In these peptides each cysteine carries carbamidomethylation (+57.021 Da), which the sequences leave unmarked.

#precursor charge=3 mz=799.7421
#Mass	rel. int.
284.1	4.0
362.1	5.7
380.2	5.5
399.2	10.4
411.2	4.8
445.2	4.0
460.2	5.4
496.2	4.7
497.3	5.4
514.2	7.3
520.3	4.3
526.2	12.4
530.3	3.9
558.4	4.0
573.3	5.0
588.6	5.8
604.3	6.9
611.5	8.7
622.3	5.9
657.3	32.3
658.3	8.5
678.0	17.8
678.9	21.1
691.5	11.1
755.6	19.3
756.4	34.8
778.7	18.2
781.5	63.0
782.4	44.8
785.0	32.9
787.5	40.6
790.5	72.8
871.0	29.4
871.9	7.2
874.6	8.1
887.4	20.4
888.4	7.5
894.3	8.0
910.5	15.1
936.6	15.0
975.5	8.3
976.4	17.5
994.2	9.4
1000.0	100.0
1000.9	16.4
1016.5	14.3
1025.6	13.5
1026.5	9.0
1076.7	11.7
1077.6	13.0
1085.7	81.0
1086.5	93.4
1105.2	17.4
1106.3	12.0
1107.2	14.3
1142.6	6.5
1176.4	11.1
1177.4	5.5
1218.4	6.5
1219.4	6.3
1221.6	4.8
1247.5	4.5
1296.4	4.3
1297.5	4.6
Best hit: IIGDPYK(+8.01)VQQACEMVMDILR(+10.01)
ID confidence: near certain
Modifications: a heavy SILAC label on K7 and a heavy SILAC label on R20 | Elemental formula: C91[13C]12H171N21[15N]6O31S3 | Matched intensity: 42% | Bond coverage: 15 of 19 | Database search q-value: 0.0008 | Taxon: Homo sapiens | Measured neutral mass: 2396.204 Da | Stretches of unproven order: Y6-V8
What each peak is: 284.1 is b3 | 399.2 is b4 | 411.2 is y3 | 496.2 is b5 | 526.2 is y4 | 611.5 is b11^2 | 657.3 is y5 | 658.3 is y5 iso1 | 691.5 is b12^2 | 756.4 is y6 | 871.0 is b15^2 | 887.4 is y7 | 888.4 is y7 iso1 | 894.3 is b8 | 936.6 is b16^2 | 994.2 is b17^2 | 1000.0 is y16^2 | 1016.5 is y8 | 1086.5 is y18^2 | 1107.2 is b19^2 | 1142.6 is y19^2 | 1176.4 is y9 | 1177.4 is y9 iso1 | 1221.6 is b11 | 1247.5 is y10

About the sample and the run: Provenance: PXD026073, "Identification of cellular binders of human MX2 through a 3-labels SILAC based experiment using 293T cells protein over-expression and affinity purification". This sample is of Homo sapiens origin. Recorded for this sample: strain: 293T; material: cell lysate; extract: streptavidin affinity purification. Peptides were generated by digestion with trypsin. Acquisition was done on LTQ Orbitrap Velos. The fragment scans are low resolution (about ±0.5 m/z).